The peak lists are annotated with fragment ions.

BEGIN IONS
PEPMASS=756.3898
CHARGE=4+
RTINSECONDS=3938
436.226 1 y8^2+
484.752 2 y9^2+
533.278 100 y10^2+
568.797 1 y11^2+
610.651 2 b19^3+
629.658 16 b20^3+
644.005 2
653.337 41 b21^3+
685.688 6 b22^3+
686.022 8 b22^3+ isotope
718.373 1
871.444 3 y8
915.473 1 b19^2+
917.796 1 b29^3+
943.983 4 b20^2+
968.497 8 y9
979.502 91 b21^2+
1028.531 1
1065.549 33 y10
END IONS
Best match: SSSATLPRPPHHAPPGPAAGAPPPGC[Carbamidomethyl]ATLPR (0.60); alternatively something else (0.40)

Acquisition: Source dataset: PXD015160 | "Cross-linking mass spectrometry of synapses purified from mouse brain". Sample origin: Mus musculus. Cross-linking mass spectrometry of mouse hippocampal synaptosomes cross-linked with DSSO to map synaptic protein complexes. Three biologically independent replicates were analysed, each fractionated by strong cation exchange. Synaptosomes cross-linked with 1 mM DSSO, urea denaturation, DTT/iodoacetamide, Lys-C and trypsin digestion, C18 desalting, SCX fractionation; C18 reversed-phase LC, Orbitrap Fusion CID-MS2-MS3-ETD-MS2. Recorded for this sample: material: hippocampal synaptosomes; treatment: DSSO cross-linking. Protein digestion was performed with trypsin. Data were collected with CID fragmentation on LTQ Orbitrap.